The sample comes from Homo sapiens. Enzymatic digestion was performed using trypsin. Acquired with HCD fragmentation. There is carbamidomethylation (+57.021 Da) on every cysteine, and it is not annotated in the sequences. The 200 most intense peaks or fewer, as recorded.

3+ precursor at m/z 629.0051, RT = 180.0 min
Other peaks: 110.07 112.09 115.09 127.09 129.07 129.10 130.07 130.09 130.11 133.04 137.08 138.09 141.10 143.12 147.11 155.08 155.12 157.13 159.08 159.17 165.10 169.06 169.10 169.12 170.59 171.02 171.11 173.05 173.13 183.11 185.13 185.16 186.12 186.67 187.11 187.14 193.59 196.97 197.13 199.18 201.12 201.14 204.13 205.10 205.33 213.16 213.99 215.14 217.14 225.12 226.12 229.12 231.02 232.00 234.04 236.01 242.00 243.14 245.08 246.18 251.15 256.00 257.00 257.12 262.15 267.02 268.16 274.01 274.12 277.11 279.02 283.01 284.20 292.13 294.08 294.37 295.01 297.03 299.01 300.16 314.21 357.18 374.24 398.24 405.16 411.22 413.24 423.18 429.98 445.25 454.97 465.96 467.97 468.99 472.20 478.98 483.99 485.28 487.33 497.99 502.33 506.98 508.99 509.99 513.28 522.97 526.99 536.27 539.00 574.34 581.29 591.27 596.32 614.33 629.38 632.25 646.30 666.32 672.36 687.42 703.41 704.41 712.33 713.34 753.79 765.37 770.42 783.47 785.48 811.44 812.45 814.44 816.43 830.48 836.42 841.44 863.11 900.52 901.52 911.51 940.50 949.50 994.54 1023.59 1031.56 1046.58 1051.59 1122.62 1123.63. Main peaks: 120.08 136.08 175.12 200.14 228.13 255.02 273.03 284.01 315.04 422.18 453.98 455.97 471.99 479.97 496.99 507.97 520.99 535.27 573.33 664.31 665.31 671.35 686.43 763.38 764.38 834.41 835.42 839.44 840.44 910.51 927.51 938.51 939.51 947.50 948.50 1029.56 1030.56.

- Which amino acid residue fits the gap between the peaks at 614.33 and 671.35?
  A gap of 57.02 fits glycine (G), residue mass 57.02.

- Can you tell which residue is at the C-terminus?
  Arginine, i.e. R.

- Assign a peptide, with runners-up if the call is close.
  GGRELTGPAVLAVELCSR, 0.99

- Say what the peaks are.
  112.09 immonium R-NH3, 133.04 immonium C(cam), 175.12 y1, 226.12 internal GPA, 262.15 y2, 268.16 internal PAV, 284.20 internal AVL, 300.16 internal AVE, 405.16 y3-NH3, 413.24 internal LAVE, 422.18 y3, 423.18 y3 iso1, 513.28 b5, 535.27 y4, 536.27 y4 iso1, 596.32 b6-H2O, 614.33 b6, 646.30 y5-H2O, 664.31 y5, 665.31 y5 iso1, 671.35 b7, 672.36 b7 iso1, 763.38 y6, 764.38 y6 iso1, 811.44 a9, 812.45 a9 iso1, 834.41 y7, 835.42 y7 iso1, 836.42 y7 iso2, 839.44 b9, 840.44 b9 iso1, 841.44 b9 iso2, 910.51 a10, 911.51 a10 iso1, 938.51 b10, 939.51 b10 iso1, 947.50 y8, 948.50 y8 iso1, 1023.59 a11, 1046.58 y9, 1051.59 b11, 1122.62 b12, 1123.63 b12 iso1
Apparently also in the isolation window: NIEDVIAQGIGK [z=2] - 147.11 y1, 204.13 y2, 228.13 b2, 357.18 b3, 374.24 y4, 472.20 b4, 573.33 y6, 785.48 y8, 900.52 y9, 1029.56 y10